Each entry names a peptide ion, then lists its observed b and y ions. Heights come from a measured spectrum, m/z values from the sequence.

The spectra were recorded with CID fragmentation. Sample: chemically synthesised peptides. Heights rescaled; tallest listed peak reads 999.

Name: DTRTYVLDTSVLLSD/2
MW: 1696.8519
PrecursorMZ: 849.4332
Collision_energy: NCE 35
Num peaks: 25
334.161 90 y3
373.183 20 b3
447.245 180 y4
474.231 20 b4
546.313 50 y5
576.780 30 b10(2+)
626.314 160 b11(2+)
633.345 120 y6
637.294 70 b5
682.856 949 b12(2+)
734.393 180 y7
736.362 330 b6
739.398 999 b13(2+)
741.396 20 y13(2+)
782.914 480 b14(2+)
791.920 70 y14(2+)
962.504 180 y9
964.473 170 b8
1061.573 50 y10
1065.521 150 b9
1152.553 100 b10
1224.636 20 y11
1251.622 609 b11
1364.706 420 b12
1477.790 90 b13

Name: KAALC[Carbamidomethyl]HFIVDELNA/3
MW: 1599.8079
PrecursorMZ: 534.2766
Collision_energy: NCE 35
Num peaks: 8
204.098 60 y2
471.255 40 b8(2+)
520.789 80 b9(2+)
578.303 90 b10(2+)
642.824 659 b11(2+)
699.366 999 b12(2+)
701.345 10 y12(2+)
756.387 769 b13(2+)

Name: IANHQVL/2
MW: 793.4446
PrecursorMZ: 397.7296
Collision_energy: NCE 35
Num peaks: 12
132.102 240 y1
185.128 100 b2
231.170 50 y2
282.648 20 b5(2+)
332.182 500 b6(2+)
341.188 20 y6(2+)
359.229 20 y3
436.230 20 b4
564.289 90 b5
610.331 250 y5
663.357 999 b6
681.368 110 y6

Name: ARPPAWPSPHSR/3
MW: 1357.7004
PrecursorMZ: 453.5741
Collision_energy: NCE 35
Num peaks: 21
175.119 29 y1
200.109 43 y3(2+)
211.629 58 b4(2+)
228.146 87 b2
248.635 87 y4(2+)
262.151 29 y2
292.151 29 y5(2+)
340.677 999 y6(2+)
388.714 203 b7(2+)
399.210 58 y3
432.230 348 b8(2+)
433.717 159 y7(2+)
493.288 376 b5
496.263 391 y4
549.286 29 b10(2+)
566.288 811 y10(2+)
583.295 145 y5
592.802 101 b11(2+)
679.367 652 b6
680.347 724 y6
863.452 29 b8

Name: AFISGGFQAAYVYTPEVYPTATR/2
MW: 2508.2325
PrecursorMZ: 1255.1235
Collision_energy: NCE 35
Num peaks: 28
545.304 220 y5
680.340 10 b7
708.367 260 y6
780.391 20 y13(2+)
807.436 30 y7
808.399 70 b8
879.436 110 b9
936.479 20 y8
950.473 160 b10
1033.531 849 y9
1046.013 10 y19(2+)
1089.529 40 y20(2+)
1113.536 230 b11
1134.579 639 y10
1146.071 10 y21(2+)
1212.605 519 b12
1219.605 70 y22(2+)
1297.642 999 y11
1375.668 270 b13
1396.711 430 y12
1476.716 340 b14
1559.774 380 y13
1630.811 260 y14
1701.848 120 y15
1702.811 30 b16
1801.880 240 b17
1829.907 10 y16
1964.943 150 b18

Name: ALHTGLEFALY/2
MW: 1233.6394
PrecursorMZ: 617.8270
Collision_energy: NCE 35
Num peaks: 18
182.081 20 y1
295.165 60 y2
366.202 10 y3
435.229 20 b8(2+)
470.748 180 b9(2+)
480.257 20 b5
513.271 110 y4
525.766 40 y9(2+)
527.290 999 b10(2+)
582.308 80 y10(2+)
593.341 80 b6
642.313 20 y5
722.383 60 b7
755.397 30 y6
812.419 90 y7
869.452 60 b8
940.489 270 b9
1053.573 220 b10

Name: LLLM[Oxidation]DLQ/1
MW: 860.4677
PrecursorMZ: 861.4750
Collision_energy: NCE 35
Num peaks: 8
340.259 20 b3
375.187 20 y3
487.295 40 b4
522.223 60 y4
602.322 400 b5
635.307 200 y5
715.406 999 b6
748.391 60 y6

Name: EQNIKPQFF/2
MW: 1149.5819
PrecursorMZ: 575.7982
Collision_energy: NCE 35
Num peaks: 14
166.086 20 y1
258.108 40 b2
313.155 120 y2
372.151 20 b3
447.248 20 y7(2+)
485.235 140 b4
493.259 160 b8(2+)
538.266 220 y4
613.330 20 b5
666.361 999 y5
779.445 40 y6
838.442 40 b7
893.488 90 y7
985.510 20 b8

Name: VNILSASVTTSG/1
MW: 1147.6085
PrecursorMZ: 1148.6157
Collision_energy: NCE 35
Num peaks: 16
327.203 38 b3
365.167 19 y4
440.287 19 b4
464.235 19 y5
527.319 38 b5
551.267 57 y6
598.356 94 b6
622.304 38 y7
685.388 151 b7
709.336 226 y8
784.456 829 b8
822.420 75 y9
885.504 415 b9
935.504 38 y10
986.552 415 b10
1073.584 999 b11

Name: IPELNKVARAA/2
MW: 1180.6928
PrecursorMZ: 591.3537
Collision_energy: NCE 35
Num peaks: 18
211.144 18 b2
317.193 18 y3
340.187 54 b3
388.230 54 y4
421.764 36 y8(2+)
486.285 89 y9(2+)
487.299 125 y5
511.311 107 b9(2+)
534.812 999 y10(2+)
546.830 107 b10(2+)
567.314 161 b5
615.394 89 y6
695.409 71 b6
729.437 125 y7
794.477 125 b7
842.521 89 y8
971.563 71 y9
1068.616 18 y10

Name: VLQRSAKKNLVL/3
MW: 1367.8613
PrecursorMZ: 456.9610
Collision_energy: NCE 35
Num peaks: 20
213.160 154 b2
231.170 38 y2
249.163 19 b4(2+)
328.198 38 b6(2+)
344.254 19 y3
357.747 38 y6(2+)
392.245 38 b7(2+)
393.266 38 y7(2+)
436.782 77 y8(2+)
497.319 19 b4
513.314 999 b9(2+)
569.856 711 b10(2+)
578.862 327 y10(2+)
584.352 58 b5
586.392 38 y5
619.391 788 b11(2+)
635.404 250 y11(2+)
655.389 58 b6
714.487 19 y6
783.484 38 b7

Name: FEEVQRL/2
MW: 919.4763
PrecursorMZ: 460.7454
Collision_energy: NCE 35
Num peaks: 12
277.118 549 b2
288.203 110 y2
387.211 20 y6(2+)
395.198 310 b6(2+)
406.161 160 b3
416.262 250 y3
505.229 90 b4
515.330 240 y4
633.288 30 b5
644.373 999 y5
773.415 50 y6
789.389 30 b6